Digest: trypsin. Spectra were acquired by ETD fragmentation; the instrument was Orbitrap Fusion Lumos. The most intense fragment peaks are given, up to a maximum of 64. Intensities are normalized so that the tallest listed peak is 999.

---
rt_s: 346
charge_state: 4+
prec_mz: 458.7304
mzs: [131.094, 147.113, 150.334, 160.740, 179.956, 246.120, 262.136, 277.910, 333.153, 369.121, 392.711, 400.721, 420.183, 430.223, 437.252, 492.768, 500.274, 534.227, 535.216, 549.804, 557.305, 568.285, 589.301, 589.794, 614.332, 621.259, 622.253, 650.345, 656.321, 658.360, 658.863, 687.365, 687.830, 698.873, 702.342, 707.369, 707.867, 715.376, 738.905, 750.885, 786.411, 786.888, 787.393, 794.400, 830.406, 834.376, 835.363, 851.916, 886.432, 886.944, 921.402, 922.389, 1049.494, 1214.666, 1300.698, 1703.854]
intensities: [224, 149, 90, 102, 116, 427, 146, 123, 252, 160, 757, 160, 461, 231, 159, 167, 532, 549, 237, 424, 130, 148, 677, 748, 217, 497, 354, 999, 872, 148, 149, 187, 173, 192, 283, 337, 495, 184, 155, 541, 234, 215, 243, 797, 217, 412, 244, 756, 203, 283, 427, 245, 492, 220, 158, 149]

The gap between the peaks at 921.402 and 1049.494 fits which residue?
The spacing of 128.092 matches lysine (K), whose residue mass is 128.095.

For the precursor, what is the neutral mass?
Computed: 1830.892 Da. Method: (m/z − 1.00728) × 4.

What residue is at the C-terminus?
K (lysine).

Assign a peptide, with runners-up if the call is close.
{"NNSSNSNVSKKEPAPMK": "near certain, 99%"}

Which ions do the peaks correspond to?
y1 at 147.113; z1 at 131.094; z2 at 262.136; z4 at 430.223; z6 at 656.321; z7(2+) at 392.711; z9(2+) at 500.274; z10(2+) at 549.804; z12(2+) at 650.345; z13(2+) at 707.369; z14(2+) at 750.885; z15(2+) at 794.400; c2 at 246.120; c3 at 333.153; c4 at 420.183; c5 at 534.227; c6 at 621.259; c8 at 834.376; c9 at 921.402; c10 at 1049.494; c11(2+) at 589.301; c13(2+) at 702.342; c16(2+) at 851.916; c16(3+) at 568.285; z12+H at 1300.698; z13(2+) iso1 at 707.867

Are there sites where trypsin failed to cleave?
Missed after K10 and K11; count 2.